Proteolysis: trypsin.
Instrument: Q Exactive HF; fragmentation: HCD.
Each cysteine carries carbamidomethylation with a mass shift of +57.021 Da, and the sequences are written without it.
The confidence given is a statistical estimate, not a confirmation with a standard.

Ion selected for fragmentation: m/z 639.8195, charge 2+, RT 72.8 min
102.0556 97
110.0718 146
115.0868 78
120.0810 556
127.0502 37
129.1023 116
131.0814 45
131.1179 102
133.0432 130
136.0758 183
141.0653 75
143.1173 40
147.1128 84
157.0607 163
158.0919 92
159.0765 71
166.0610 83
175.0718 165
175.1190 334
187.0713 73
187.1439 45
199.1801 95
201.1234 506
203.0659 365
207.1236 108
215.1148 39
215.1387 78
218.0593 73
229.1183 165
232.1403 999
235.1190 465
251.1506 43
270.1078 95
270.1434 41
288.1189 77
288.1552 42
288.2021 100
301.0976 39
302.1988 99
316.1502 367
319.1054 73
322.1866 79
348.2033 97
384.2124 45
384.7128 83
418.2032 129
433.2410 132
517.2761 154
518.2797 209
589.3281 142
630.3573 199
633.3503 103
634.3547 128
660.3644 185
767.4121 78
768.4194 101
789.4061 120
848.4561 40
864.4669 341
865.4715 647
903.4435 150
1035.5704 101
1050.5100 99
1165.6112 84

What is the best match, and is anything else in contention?
DIFNEAATELR
Est. probability: 99%
Alternative assignments: none

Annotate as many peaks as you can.
  175.1190 y1 +R
  288.2021 y2 +L
  589.3281 y5 +ATE
  660.3644 y6 +A
  789.4061 y7 +E
  903.4435 y8 +N
  1050.5100 y9 +F
  229.1183 b2 +DI
  158.0919 y1-NH3
  201.1234 a2
  102.0556 imm. E
  120.0810 imm. F